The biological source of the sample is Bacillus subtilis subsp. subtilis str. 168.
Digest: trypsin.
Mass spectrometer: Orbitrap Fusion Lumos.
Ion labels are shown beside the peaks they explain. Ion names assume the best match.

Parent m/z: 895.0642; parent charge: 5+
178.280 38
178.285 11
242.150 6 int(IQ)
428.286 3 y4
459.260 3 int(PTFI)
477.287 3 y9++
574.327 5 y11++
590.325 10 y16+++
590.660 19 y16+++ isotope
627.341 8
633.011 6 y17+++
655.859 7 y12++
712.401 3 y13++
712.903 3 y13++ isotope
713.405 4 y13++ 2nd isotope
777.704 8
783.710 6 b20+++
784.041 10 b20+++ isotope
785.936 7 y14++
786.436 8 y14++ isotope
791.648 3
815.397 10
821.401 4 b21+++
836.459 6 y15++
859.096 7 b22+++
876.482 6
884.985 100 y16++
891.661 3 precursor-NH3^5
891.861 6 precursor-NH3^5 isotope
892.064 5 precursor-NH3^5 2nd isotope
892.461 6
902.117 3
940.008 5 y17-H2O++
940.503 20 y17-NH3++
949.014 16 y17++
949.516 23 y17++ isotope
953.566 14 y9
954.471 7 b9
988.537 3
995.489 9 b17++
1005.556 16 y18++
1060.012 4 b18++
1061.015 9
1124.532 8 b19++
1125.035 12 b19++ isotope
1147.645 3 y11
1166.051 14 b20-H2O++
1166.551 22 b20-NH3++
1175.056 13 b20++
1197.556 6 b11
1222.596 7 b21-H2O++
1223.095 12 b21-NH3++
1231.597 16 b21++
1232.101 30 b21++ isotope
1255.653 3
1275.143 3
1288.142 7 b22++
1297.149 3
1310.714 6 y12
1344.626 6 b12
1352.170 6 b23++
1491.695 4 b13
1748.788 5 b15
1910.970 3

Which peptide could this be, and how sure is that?
#1 DSMTVGHIINEFFEQKIEETLIQPTFIYGHPVEISPLAK, 0.99

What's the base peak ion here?
The signal at m/z 884.985 is annotated y16++: the last 16 residues (PTFIYGHPVEISPLAK), charge 2+.

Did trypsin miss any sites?
The chain stayed uncut after K16, which makes 1.

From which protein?
Lysine--tRNA ligase (lysS, P37477), residues 359 to 397.

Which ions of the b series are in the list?
b9, b11, b12, b13, b15, b17, b18, b19, b20, b21, b22 and b23.